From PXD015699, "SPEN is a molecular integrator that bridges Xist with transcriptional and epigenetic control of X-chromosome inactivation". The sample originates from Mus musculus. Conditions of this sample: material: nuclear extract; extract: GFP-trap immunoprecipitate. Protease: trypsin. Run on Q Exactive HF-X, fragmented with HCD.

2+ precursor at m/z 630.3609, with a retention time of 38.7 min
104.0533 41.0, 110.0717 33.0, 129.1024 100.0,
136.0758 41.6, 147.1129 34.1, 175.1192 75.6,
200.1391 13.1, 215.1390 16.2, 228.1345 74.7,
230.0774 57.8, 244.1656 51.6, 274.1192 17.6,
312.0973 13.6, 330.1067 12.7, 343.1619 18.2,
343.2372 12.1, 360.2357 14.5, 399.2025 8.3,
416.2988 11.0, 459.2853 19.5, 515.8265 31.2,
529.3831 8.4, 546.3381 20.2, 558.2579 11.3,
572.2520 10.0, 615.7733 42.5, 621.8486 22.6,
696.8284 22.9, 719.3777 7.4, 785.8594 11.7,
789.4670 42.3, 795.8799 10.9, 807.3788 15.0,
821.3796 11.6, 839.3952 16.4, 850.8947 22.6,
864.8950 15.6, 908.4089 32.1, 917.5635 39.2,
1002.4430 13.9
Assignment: NDIKEMLLKR
Est. probability: 99%
Elemental formula: C54H98N16O16S
Calculated monoisotopic mass: 1258.7067 Da
Precursor error: +0.4 ppm
Explained intensity: 34%
Bond coverage: 6 of 9
From protein: LINE-1 type transposase domain-containing protein 1 (L1td1, Q587J6)
Protein's organism: Mus musculus
Stretches of unproven order: N1-D2, E5-M6, L8-K9
Explained peaks: 175.1192 -> y1; 416.2988 -> y3; 529.3831 -> y4; 789.4670 -> y6; 917.5635 -> y7; 459.2853 -> y7(2+); 515.8265 -> y8(2+); 230.0774 -> b2; 343.1619 -> b3; 621.8486 -> prec-NH3(2+); 104.0533 -> immonium M